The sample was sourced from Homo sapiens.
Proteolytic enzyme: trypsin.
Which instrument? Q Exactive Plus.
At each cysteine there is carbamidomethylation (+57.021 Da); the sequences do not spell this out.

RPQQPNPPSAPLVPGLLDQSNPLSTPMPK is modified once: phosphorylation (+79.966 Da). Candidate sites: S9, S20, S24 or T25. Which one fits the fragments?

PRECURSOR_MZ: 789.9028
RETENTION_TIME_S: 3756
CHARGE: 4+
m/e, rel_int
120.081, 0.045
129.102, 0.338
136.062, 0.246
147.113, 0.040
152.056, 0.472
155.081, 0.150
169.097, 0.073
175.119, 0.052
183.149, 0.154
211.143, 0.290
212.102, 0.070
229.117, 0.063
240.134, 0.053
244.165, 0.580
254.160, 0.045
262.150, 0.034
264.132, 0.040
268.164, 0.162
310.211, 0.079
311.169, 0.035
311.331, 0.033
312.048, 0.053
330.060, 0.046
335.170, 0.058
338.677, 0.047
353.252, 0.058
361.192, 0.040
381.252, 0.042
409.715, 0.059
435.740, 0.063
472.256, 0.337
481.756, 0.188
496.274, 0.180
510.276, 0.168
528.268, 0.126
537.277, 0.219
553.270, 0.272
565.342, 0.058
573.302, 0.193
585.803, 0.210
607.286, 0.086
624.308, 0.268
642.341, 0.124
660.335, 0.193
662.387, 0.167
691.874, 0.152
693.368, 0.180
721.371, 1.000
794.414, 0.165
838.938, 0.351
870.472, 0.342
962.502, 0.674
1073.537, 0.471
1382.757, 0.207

It is on S20, making the peptide RPQQPNPPSAPLVPGLLDQS[Phospho]NPLSTPMPK. Judged by y8^2 at 435.740, y6 at 660.335 and y8 at 870.472, the fit is to S20 and not to S24. Checked against y5 at 573.302, y6 at 660.335 and y8 at 870.472: S20 fits, no fit for T25. The site that agrees with b10^2 at 537.277, b11^2 at 585.803 and b10 at 1073.537 is S20 and not S9.

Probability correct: 98%
Interpreted peaks: 129.10 is y1-18; 147.11 is y1; 155.08 is int PG; 169.10 is int AP; 183.15 is int PL-28; 211.14 is int PL; 212.10 is int PN; 229.12 is int LD; 244.17 is y2; 254.16 is b2; 268.16 is int PGL; 310.21 is int PLV; 361.19 is b6^2; 409.72 is b7^2; 435.74 is y8^2; 472.26 is y4; 496.27 is int PGLLD; 510.28 is b4; 528.27 is b10-18^2; 537.28 is b10^2; 573.30 is y5; 585.80 is b11^2; 642.34 is b12^2; 660.34 is y6; 691.87 is b13^2; 721.37 is b6; 838.94 is y16-98^2; 870.47 is y8; 1073.54 is b10; 1382.76 is b13